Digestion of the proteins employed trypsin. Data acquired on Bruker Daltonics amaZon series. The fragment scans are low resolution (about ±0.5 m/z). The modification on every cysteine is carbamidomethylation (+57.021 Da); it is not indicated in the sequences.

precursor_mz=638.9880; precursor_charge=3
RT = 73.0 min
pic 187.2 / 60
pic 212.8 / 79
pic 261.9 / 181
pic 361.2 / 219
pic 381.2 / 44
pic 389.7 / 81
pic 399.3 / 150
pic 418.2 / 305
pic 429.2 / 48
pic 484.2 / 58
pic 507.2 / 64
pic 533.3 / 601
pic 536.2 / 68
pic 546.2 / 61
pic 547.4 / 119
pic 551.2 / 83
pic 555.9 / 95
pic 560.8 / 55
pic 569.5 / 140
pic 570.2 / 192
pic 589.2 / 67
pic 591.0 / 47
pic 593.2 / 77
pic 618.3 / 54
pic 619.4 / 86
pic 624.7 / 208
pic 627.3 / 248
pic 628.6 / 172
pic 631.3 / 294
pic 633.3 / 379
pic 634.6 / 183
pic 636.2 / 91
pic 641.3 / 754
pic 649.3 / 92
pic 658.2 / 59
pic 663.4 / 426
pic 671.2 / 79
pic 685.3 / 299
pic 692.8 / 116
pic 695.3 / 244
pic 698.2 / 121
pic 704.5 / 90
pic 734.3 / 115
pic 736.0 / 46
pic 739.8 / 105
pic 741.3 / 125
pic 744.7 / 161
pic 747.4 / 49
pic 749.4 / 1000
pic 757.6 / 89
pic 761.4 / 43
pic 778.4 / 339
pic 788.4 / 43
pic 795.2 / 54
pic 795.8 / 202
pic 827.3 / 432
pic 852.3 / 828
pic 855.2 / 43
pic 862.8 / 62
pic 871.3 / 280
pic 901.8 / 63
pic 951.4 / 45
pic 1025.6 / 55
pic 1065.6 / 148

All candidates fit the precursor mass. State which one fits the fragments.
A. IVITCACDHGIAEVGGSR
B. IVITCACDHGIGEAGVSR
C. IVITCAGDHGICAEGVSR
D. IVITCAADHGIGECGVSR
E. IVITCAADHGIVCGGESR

C, IVITCAGDHGICAEGVSR.

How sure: 99%
Fragment annotation: y3 +VSR 361.2, y4 +G 418.2, y5 +E 547.4, y6 +A 618.3, y7 +C 778.4, y7++ 389.7, y14++ 744.7, y15++ +T 795.8, y16++ +I 852.3, b6 658.2, b9++ +GDH 484.2, b11++ +GI 569.5, b12++ +C 649.3, b13++ +A 685.3, b14++ +E 749.4, b16++ +GV 827.3, b17++ +S 871.3, y7-NH3 761.4, a4 399.3, precursor-H2O+++ 633.3